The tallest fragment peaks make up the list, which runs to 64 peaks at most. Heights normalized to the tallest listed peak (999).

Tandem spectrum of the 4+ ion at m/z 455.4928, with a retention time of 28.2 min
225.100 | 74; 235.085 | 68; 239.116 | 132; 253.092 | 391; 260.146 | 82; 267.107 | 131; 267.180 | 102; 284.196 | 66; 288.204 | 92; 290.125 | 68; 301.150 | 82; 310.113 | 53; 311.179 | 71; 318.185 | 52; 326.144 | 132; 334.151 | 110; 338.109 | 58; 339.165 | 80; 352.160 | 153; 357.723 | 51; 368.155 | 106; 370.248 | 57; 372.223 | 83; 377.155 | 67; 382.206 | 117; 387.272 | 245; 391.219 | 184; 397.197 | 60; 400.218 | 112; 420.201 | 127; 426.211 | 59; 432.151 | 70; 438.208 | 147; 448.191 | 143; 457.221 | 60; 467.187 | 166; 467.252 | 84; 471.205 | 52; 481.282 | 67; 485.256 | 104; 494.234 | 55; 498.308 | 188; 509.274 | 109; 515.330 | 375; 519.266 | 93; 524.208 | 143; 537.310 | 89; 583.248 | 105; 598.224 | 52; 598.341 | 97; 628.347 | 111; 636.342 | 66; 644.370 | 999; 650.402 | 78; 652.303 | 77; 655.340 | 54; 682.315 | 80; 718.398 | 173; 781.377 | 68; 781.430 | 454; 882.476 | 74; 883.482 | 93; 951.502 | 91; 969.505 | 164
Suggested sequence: DVHDGKVVSTHEQVLR
Conf.: high, 98%
PTMs: none
Chemical formula: C77H127N25O26
Calculated monoisotopic mass: 1817.9384 Da
Mass error: +2.0 ppm
Backbone bonds with an ion: 11 of 15
Source protein: Keratin, type I cytoskeletal 14 (KRT14, P02533)
Protein positions: 454-469
Precursor neutral mass: 1817.942 Da
Cleavage: one end was not made by the enzyme
Annotated peaks: y2+ (288.204), y3+ (387.272), y4+ (515.330), y5+ (644.370), y6+ (781.430), y6++ (391.219), y7+ (882.476), y8+ (969.505), y8++ (485.256), b3+ (352.160), b4+ (467.187), b5+ (524.208), b6+ (652.303), y3-NH3+ (370.248), y4-NH3+ (498.308), y8-H2O+ (951.502), b3-H2O+ (334.151), int(HD-CO) (225.100), int(HD) (253.092), int(HE) (267.107), int(DGK) (301.150), int(HDG) (310.113), int(STH) (326.144), int(THE) (368.155), int(DGKV) (400.218), int(HDGK) (438.208), int(HEQV) (494.234)

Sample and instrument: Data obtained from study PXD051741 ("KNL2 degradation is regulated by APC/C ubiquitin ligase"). organism=Arabidopsis thaliana. Recorded for this sample: extract: IgG bead affinity purification, in-gel tryptic digest. Peptides were produced with trypsin as the protease. For these measurements the instrument was maXis.